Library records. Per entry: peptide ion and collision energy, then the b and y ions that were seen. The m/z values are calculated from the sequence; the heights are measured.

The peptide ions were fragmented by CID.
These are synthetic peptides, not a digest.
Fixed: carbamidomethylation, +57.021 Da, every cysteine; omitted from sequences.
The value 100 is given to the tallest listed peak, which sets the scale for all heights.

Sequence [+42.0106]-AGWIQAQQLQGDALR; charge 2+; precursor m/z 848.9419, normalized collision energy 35
288.2030 9 y2
357.1557 35 b3
359.2401 26 y3
450.7485 1 y8++
470.2398 57 b4
474.2671 12 y4
531.2885 94 y5
598.2984 10 b5
614.3256 5 y11++
659.3471 59 y6
669.3355 63 b6
670.8677 20 y12++
763.9073 10 y13++
772.4312 48 y7
792.4181 38 y14++
797.3940 15 b7
900.4897 48 y8
925.4526 37 b8
1028.5483 35 y9
1038.5367 100 b9
1099.5854 46 y10
1166.5953 15 b10
1223.6167 17 b11
1227.6440 43 y11
1338.6437 10 b12
1340.7281 11 y12
1409.6808 15 b13
1522.7649 15 b14

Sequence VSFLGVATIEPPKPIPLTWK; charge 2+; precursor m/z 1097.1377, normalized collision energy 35
434.2398 2 y3
504.2816 3 b5
547.3239 2 y4
603.3501 3 b6
644.3766 18 y5
674.3872 4 b7
757.4607 7 y6
775.4349 2 b8
795.9663 6 y14++
845.5005 4 y15++
854.5134 11 y7
874.0113 7 y16++
888.5189 2 b9
931.0453 4 b18++
982.6084 7 y8
1004.0875 3 y18++
1017.5615 12 b10
1047.6035 3 y19++
1079.6611 17 y9
1176.7140 100 y10
1305.7566 24 y11
1418.8406 11 y12
1519.8883 16 y13
1549.8988 10 b15
1590.9254 13 y14
1689.9938 2 y15
1747.0153 2 y16
1760.0356 2 b17
1861.0834 4 b18

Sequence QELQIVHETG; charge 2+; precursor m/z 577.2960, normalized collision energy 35
177.0870 3 y2
258.1085 15 b2
306.1296 5 y3
328.1741 1 y6++
371.1925 24 b3
392.2034 4 y7++
424.7349 14 b7++
443.1885 100 y4
448.7455 16 y8++
489.2562 16 b8++
499.2511 11 b4
513.2667 3 y9++
539.7800 77 b9++
542.2569 85 y5
612.3351 8 b5
655.3409 99 y6
711.4036 25 b6
783.3995 26 y7
848.4625 7 b7
896.4836 34 y8
977.5051 5 b8
1025.5262 1 y9

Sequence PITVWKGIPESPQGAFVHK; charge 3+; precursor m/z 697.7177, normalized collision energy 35
211.1441 5 b2
284.1717 3 y2
312.1918 5 b3
383.2401 3 y3
393.7165 5 y7++
411.2602 6 b4
442.2429 35 y8++
485.7589 15 y9++
496.8000 3 b9++
530.3085 8 y4
550.2802 1 y10++
561.3213 4 b10++
597.3395 5 b5
598.8066 76 y11++
601.3456 3 y5
604.8373 8 b11++
653.3637 4 b12++
655.3486 8 y12++
658.3671 12 y6
683.8593 14 y13++
717.3930 2 b13++
725.4344 4 b6
745.9037 2 b14++
747.9068 9 y14++
781.4223 14 b15++
782.4559 4 b7
786.4257 4 y7
840.9465 23 y15++
854.9565 10 b16++
883.4785 21 y8
890.4807 17 y16++
895.5400 39 b8
904.4907 1 b17++
941.0045 100 y17++
970.5105 8 y9
973.0201 6 b18++
997.5466 6 y18++
1099.5531 2 y10
1121.6354 10 b10
1196.6058 9 y11
1208.6674 11 b11

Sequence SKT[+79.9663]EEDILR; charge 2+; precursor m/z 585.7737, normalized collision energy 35
175.1190 27 y1
216.1343 86 b2
258.6606 11 y4++
263.5991 2 b4++
288.2030 100 y2
323.1819 6 y5++
328.1204 3 b5++
385.6339 27 b6++
387.7032 3 y6++
397.1483 22 b3
401.2871 75 y3
442.1759 7 b7++
478.2102 15 y7++
498.7179 15 b8++
516.3140 57 y4
526.1909 12 b4
542.2578 58 y8++
645.3566 61 y5
655.2335 16 b5
770.2604 34 b6
774.3992 90 y6
883.3445 10 b7
955.4132 50 y7
996.4285 10 b8

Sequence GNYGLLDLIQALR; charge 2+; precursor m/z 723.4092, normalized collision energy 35
288.2030 18 y2
335.1350 5 b3
359.2401 39 y3
392.1565 2 b4
471.2926 1 y8++
487.2987 88 y4
505.2405 26 b5
556.3453 5 y10++
600.3828 56 y5
618.3246 17 b6
637.8770 41 y11++
694.8984 13 y12++
713.4669 30 y6
733.3515 3 b7
828.4938 94 y7
846.4356 22 b8
941.5778 100 y8
959.5197 50 b9
1054.6619 12 y9
1087.5782 34 b10
1111.6833 26 y10
1158.6154 26 b11
1271.6995 53 b12
1274.7467 1 y11

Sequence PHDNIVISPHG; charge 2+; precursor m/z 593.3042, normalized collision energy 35
213.0982 19 y2
235.1190 25 b2
255.6372 3 y5++
310.1510 18 y3
338.6743 19 b6++
350.1459 8 b3
361.7134 3 y7++
395.2163 3 b7++
397.1830 24 y4
418.7349 4 y8++
464.1888 6 b4
476.2484 5 y9++
487.2587 9 b9++
510.2671 15 y5
544.7778 56 y10++
555.7881 100 b10++
577.2729 23 b5
609.3355 27 y6
676.3413 16 b6
722.4196 5 y7
789.4254 39 b7
836.4625 14 y8
876.4574 22 b8
951.4894 32 y9
973.5101 4 b9

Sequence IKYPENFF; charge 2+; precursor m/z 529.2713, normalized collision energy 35
166.0863 23 y1
242.1863 32 b2
313.1547 18 y2
373.1976 2 b6++
405.2496 23 b3
427.1976 2 y3
446.7318 37 b7++
502.3024 6 b4
556.2402 3 y4
631.3450 5 b5
653.2930 31 y5
745.3879 11 b6
816.3563 100 y6
892.4564 45 b7
944.4512 6 y7

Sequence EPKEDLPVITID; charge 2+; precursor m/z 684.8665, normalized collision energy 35
247.1288 13 y2
348.1765 34 y3
461.2606 26 y4
511.2819 6 b9++
560.3290 4 y5
561.8057 49 b10++
571.8188 2 y10++
599.2672 9 b5
618.3477 28 b11++
620.3452 6 y11++
657.3818 100 y6
712.3512 40 b6
770.4658 9 y7
908.4724 23 b8
1014.5353 2 y9
1021.5565 60 b9
1122.6041 26 b10

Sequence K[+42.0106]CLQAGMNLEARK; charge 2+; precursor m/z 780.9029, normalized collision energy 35
303.2139 6 y2
331.1435 27 b2
350.6760 2 b6++
374.2510 23 y3
416.1962 2 b7++
444.2275 28 b3
473.2177 5 b8++
495.2635 3 y9++
503.2936 20 y4
529.7597 2 b9++
559.2928 1 y10++
572.2861 18 b4
594.2810 10 b10++
615.8348 15 y11++
616.3777 22 y5
643.3232 19 b5
695.8501 11 y12++
700.3447 5 b6
707.8501 20 b12++
730.4206 29 y6
831.3851 6 b7
861.4611 20 y7
918.4825 97 y8
945.4281 5 b8
989.5197 100 y9
1058.5122 12 b9
1117.5782 56 y10
1187.5547 13 b10
1230.6624 57 y11
1258.5918 4 b11
1390.6930 6 y12
1414.6930 5 b12